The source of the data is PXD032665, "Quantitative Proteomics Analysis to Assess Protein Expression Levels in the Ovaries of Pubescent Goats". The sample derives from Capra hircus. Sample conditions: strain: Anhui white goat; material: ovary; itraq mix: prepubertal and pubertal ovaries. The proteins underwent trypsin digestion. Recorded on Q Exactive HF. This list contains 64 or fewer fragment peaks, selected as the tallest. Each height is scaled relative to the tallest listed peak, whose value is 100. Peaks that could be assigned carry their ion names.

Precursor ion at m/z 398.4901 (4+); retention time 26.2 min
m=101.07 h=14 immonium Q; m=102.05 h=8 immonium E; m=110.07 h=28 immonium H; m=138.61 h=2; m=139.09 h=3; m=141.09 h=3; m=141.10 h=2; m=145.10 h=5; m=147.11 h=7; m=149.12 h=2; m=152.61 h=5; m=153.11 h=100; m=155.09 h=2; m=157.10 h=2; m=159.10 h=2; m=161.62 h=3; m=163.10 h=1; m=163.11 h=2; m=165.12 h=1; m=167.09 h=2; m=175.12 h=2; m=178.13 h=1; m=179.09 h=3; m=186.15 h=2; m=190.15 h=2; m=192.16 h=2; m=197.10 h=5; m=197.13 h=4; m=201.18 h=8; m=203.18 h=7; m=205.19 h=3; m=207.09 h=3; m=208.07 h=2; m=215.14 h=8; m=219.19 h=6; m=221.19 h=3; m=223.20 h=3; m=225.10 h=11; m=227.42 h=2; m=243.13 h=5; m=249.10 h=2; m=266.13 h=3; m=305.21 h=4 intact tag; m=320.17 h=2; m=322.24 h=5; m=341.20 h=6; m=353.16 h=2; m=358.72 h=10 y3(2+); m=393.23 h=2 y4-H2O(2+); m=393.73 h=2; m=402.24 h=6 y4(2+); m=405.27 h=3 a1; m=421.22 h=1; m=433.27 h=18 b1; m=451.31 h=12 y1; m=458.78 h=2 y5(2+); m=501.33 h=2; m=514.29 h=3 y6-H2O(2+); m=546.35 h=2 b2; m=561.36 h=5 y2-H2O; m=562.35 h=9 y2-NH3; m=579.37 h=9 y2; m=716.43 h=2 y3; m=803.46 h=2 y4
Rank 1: [iTRAQ8plex]-QLEISHQK[iTRAQ8plex] (prob. 0.99)
PTMs: an iTRAQ 8-plex tag on the N-terminus and an iTRAQ 8-plex tag on K8
Formula: C56[13C]14H119N19[15N]2O20
Theoretical neutral mass: 1589.9351 Da
Error: -2.4 ppm
Bond coverage: 7 of 7
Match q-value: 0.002
Stretches of unproven order: none